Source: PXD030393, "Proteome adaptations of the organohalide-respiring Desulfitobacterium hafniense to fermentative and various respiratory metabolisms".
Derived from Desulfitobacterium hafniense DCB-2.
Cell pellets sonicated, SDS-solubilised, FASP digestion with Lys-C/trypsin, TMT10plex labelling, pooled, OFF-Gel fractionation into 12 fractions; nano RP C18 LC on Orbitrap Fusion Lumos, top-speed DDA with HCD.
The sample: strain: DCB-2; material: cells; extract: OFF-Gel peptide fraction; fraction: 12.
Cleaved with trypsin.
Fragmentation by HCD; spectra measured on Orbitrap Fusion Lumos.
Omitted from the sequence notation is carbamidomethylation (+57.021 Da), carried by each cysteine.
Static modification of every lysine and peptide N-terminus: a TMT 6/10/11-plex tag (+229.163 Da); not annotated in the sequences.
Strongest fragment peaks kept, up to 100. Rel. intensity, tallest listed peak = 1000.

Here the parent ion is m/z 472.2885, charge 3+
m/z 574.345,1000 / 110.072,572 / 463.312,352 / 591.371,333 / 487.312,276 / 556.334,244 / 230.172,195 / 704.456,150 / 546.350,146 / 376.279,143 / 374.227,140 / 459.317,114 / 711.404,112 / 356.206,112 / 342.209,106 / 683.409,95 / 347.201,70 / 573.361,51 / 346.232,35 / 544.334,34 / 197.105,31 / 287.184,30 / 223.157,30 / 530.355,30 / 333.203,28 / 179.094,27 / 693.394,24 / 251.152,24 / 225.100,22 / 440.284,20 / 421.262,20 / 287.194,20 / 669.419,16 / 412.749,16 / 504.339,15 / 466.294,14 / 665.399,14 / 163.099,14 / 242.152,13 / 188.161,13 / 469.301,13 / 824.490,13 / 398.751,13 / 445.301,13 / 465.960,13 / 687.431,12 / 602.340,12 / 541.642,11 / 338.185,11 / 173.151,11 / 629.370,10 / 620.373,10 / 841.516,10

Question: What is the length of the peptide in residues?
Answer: A total of 9 residues.

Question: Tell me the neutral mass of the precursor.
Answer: 1413.844 Da, which is the difference m/z − 1.00728 multiplied by 3.

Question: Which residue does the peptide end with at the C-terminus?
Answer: Residue: lysine (K).

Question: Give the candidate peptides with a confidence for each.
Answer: GSLSHLQSK [confident, 99%]

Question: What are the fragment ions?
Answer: 110.072: H immonium | 197.105: internal SH-28 | 223.157: y2-18^2 | 225.100: internal SH | 230.172: whole tag | 242.152: internal LQ | 251.152: internal HL | 287.184: y3-18^2 | 287.194: b1 | 338.185: internal LSH | 346.232: a2 | 347.201: b5-18^2 | 356.206: b5^2 | 374.227: b2 | 376.279: y1 | 412.749: b6^2 | 421.262: y5^2 | 445.301: y2-18 | 459.317: a3 | 463.312: y2 | 469.301: b3-18 | 487.312: b3 | 546.350: a4 | 556.334: b4-18 | 573.361: y3-18 | 574.345: b4 | 591.371: y3 | 683.409: a5 | 687.431: y4-17 | 693.394: b5-18 | 704.456: y4 | 711.404: b5 | 824.490: b6 | 841.516: y5

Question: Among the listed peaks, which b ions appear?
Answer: b1, b2, b3, b4, b5 and b6.

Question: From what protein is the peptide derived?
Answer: Chromosome partition protein Smc (smc, Q24U48), residues 392 to 400.